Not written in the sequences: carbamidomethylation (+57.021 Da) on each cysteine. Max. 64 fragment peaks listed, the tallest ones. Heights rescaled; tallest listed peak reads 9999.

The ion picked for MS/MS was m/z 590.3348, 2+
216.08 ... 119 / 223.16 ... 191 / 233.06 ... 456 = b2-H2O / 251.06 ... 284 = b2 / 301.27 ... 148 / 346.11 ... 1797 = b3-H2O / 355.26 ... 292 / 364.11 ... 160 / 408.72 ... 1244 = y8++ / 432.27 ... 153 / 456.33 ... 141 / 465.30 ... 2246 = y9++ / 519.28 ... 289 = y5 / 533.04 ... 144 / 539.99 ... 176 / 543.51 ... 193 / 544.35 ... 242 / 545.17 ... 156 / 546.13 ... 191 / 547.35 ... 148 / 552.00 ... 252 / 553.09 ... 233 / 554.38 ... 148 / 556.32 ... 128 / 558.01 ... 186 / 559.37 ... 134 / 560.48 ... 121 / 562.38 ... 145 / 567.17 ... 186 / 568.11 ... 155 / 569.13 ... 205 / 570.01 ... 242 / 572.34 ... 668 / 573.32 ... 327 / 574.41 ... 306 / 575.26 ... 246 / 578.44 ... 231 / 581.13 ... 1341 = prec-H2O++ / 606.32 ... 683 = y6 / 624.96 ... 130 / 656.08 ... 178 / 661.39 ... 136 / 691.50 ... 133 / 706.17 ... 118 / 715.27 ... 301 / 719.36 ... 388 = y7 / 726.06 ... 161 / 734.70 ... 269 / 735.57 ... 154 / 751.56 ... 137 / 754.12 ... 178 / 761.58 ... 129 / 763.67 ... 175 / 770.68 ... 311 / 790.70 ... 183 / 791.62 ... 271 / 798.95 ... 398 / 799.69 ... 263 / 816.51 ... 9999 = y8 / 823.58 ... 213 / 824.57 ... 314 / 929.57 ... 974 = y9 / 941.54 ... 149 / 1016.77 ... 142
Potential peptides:
1) YSLPISSITAK | near certain, 99%
Mods: none | Matched intensity: 65% | From protein: ABC transporter, substrate-binding protein (NWMN_0173, A0A0H3KDN6) | Position in protein: 119-129 | Protein's organism: Staphylococcus aureus | Order not shown by the fragments: Y1-S2, S7-K11

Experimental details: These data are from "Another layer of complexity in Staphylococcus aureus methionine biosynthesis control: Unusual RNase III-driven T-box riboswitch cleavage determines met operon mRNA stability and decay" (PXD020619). The sample under study is from Staphylococcus aureus subsp. aureus str. Newman. Glass-bead lysis, TCEP reduction, iodoacetamide alkylation, tryptic in-solution digest, C18 ZipTip desalting; nanoLC (20 cm C18, 180 min acetonitrile gradient) on Orbitrap Elite/Velos Pro, full scan at 60,000 resolution, top-20 CID MS/MS in ion trap. Enzyme: trypsin. Fragmented using CID. MS2 resolution: low (0.5 m/z tolerance).